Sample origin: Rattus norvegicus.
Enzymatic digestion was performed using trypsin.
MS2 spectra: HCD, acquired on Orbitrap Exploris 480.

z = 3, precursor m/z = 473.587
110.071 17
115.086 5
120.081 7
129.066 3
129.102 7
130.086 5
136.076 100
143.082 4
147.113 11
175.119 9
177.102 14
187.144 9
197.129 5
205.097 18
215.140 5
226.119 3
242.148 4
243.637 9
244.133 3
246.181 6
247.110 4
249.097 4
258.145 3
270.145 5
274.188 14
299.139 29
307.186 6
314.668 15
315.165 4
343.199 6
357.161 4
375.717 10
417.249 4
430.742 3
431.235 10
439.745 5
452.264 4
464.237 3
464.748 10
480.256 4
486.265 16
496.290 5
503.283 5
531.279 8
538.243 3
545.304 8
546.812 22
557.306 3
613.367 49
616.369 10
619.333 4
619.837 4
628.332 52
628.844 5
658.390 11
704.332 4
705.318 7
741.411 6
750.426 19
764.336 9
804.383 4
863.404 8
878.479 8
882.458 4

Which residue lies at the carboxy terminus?
That is arginine (R).

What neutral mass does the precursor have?
First m/z − 1.00728, then × 3: 1417.739 Da.

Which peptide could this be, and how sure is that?
1. YYTLQHPVIER | 99%

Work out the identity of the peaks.
175.119 [y_1], 417.249 [y_3], 613.367 [y_5], 307.186 [y_5(2+)], 750.426 [y_6], 375.717 [y_6(2+)], 878.479 [y_7], 439.745 [y_7(2+)], 496.290 [y_8(2+)], 546.812 [y_9(2+)], 430.742 [y_7-H2O(2+)], 431.235 [y_7-NH3(2+)], 619.333 [y_10-H2O(2+)], 619.837 [y_10-NH3(2+)], 299.139 [a_2], 187.144 [internal TL-CO], 197.129 [internal PV], 215.140 [internal TL], 242.148 [internal LQ], 343.199 [internal TLQ], 480.256 [internal TLQH], 110.071 [immonium H], 136.076 [immonium Y]

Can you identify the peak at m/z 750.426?
m/z 750.426 is due to y_6, that is, the last 6 residues (HPVIER), charge 1+.

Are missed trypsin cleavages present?
No.